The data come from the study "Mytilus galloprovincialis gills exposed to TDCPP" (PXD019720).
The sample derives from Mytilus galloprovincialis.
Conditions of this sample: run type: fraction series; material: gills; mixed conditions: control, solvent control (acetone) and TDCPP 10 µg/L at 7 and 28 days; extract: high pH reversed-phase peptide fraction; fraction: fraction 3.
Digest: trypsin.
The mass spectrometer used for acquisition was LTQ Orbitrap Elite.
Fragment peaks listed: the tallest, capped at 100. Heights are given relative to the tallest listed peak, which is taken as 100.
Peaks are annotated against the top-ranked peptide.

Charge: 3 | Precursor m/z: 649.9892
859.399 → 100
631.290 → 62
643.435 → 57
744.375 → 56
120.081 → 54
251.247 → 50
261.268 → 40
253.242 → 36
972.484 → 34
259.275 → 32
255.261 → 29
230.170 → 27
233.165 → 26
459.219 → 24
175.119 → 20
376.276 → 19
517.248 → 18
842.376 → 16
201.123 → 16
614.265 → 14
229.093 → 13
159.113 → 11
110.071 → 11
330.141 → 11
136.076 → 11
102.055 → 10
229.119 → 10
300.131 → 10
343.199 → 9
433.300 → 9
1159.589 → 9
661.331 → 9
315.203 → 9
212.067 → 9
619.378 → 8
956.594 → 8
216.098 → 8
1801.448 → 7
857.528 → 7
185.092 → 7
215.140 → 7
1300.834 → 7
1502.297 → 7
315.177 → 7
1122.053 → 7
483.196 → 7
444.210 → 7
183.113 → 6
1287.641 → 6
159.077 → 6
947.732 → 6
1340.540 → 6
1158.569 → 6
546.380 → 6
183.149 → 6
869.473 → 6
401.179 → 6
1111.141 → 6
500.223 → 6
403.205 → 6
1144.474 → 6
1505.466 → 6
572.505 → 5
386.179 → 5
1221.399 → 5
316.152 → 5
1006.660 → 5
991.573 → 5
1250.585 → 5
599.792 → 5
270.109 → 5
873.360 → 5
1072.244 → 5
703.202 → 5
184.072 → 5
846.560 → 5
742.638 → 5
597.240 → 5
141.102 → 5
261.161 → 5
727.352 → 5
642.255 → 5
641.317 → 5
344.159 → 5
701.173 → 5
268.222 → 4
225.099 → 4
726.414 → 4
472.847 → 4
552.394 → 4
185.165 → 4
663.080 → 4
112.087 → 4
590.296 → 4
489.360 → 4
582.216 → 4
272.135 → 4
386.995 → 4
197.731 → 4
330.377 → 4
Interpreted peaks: 175.119 is y(1) | 403.205 is y(3) | 517.248 is y(4) | 631.290 is y(5) | 316.152 is y(5)^2 | 744.375 is y(6) | 859.399 is y(7) | 972.484 is y(8) | 1158.569 is y(10) | 1287.641 is y(11) | 261.161 is b(2) | 590.296 is b(5) | 661.331 is b(6) | 272.135 is y(2)-NH3 | 386.179 is y(3)-NH3 | 500.223 is y(4)-NH3 | 614.265 is y(5)-NH3 | 727.352 is y(6)-NH3 | 842.376 is y(7)-NH3 | 459.219 is b(4)-NH3 | 233.165 is a(2) | 300.131 is internal NNA | 330.141 is internal TNN | 401.179 is internal TNNA | 102.055 is imm E | 112.087 is imm R-NH3 | 120.081 is imm F
Best candidate: FITNNAESVIDINNNNR
Chance of being right: 99%
PTMs: none; Molecular formula: C81H130N26O30; Calculated monoisotopic mass: 1946.9446 Da; Matched intensity: 43%; Neutral mass: 1946.946 Da